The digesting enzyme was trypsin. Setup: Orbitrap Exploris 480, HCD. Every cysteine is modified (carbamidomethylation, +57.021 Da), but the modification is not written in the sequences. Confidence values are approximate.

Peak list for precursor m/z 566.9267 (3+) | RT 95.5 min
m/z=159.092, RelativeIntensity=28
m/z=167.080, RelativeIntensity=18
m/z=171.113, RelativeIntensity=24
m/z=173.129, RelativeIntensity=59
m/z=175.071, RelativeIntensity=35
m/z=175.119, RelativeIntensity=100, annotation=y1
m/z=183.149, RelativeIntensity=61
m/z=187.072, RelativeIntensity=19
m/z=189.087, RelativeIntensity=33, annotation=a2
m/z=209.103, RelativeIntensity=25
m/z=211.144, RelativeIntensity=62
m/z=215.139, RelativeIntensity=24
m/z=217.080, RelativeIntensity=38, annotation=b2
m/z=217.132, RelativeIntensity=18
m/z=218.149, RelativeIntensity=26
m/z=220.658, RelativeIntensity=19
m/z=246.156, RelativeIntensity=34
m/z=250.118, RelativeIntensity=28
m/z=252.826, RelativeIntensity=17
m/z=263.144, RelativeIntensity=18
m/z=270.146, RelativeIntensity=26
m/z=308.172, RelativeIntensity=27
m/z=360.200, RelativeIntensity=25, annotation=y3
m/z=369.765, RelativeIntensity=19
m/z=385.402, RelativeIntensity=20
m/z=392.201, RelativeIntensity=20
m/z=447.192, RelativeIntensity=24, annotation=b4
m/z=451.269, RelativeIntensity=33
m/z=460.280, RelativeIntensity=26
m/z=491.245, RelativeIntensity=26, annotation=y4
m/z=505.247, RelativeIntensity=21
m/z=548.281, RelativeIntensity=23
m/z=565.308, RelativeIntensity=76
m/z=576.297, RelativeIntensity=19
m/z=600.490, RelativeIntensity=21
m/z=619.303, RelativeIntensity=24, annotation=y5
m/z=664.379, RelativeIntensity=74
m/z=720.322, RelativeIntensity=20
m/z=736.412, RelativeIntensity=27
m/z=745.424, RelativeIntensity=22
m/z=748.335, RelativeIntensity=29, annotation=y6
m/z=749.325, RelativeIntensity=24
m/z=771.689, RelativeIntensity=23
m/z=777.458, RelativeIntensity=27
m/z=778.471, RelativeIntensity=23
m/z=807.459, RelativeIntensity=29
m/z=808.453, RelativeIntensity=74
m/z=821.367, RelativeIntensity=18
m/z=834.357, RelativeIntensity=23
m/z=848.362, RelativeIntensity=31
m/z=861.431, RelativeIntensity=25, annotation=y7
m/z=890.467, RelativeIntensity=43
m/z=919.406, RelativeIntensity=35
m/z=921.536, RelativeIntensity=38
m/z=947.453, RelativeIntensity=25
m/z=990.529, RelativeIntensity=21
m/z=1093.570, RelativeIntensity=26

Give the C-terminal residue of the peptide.
That is arginine (R).

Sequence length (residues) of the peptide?
Peptide length = 14 residues.

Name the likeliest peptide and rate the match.
SEVMM[+15.9949]PFLEQMGQR
Confidence: fairly confident
Also possible: SEVM[+15.9949]MPFLEQMGQR [doubtful]

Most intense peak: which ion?
The peak at m/z 175.119 is assigned to y1, which represents the last residue (R), charge 1+.

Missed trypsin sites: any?
There are none.